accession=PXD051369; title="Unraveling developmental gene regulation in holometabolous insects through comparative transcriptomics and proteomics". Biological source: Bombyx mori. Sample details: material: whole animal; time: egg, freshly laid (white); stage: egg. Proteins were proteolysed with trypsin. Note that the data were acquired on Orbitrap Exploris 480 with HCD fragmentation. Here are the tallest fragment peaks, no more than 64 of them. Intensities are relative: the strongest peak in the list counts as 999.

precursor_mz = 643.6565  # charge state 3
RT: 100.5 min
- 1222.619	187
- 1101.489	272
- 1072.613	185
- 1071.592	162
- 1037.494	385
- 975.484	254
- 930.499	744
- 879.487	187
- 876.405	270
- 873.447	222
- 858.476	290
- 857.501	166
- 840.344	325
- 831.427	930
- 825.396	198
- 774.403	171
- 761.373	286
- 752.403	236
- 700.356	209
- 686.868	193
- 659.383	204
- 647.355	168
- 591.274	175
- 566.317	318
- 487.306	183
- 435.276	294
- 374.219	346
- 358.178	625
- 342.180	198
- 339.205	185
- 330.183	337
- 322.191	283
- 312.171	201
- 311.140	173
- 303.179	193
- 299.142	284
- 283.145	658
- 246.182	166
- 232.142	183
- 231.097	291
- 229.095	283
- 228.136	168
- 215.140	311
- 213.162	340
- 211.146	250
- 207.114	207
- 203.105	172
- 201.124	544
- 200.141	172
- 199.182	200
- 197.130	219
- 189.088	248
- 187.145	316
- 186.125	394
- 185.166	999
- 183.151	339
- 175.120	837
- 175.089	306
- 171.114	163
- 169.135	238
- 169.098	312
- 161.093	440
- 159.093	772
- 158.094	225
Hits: {"TSNNIIK(+57.02)SDM(+15.99)WMIFR": "70%"}
What each peak is:
158.094 → y1-NH3
159.093 → Imm-W
161.093 → a2
175.120 → y1
189.088 → b2
322.191 → y2
342.180 → internal NNI
435.276 → y3
566.317 → y4
700.356 → y10^2+
752.403 → y5
1037.494 → y8-CH4SO
1101.489 → y8
1222.619 → y9-CH4SO